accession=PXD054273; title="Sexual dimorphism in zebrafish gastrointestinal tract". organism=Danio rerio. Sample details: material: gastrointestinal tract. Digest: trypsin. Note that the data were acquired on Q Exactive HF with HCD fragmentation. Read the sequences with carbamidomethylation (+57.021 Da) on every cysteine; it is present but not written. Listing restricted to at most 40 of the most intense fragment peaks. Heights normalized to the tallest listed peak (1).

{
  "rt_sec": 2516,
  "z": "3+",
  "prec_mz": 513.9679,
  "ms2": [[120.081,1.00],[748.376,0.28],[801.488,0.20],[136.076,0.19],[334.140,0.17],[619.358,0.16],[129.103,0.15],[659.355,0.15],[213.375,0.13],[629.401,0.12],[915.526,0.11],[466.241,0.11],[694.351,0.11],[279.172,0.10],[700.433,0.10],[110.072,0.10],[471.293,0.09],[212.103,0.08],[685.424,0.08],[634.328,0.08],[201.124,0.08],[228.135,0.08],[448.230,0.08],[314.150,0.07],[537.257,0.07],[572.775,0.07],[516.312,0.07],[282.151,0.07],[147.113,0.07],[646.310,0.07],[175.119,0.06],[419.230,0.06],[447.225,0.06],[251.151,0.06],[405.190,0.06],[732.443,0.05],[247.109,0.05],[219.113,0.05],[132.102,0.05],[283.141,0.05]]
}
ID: KPGVNYPVLTPNLK, probability 0.90
Mods: none | Chemical formula: C72H118N18O19 | Monoisotopic mass: 1538.8821 Da | Precursor mass error: -0.1 ppm | Share of listed intensity explained: 17% | Protein: hydroxymethylglutaryl-CoA lyase (hmgcl, Q7ZV32) | Organism: Danio rerio | Observed mass: 1538.882 Da | Stretches of unproven order: K1-Y6, P7-V8, L9-T10, P11-L13
What each peak is: 129.103 is y1-H2O, 136.076 is imm. Y, 147.113 is y1, 419.230 is b8-H2O 2+, 471.293 is y4, 659.355 is b6, 685.424 is y6
Looks chimeric with: INTALVELR (2+, m/z 514.81): 175.119 is y1, 228.135 is b2, 516.312 is y4, 629.401 is y5, 700.433 is y6, 801.488 is y7, 915.526 is y8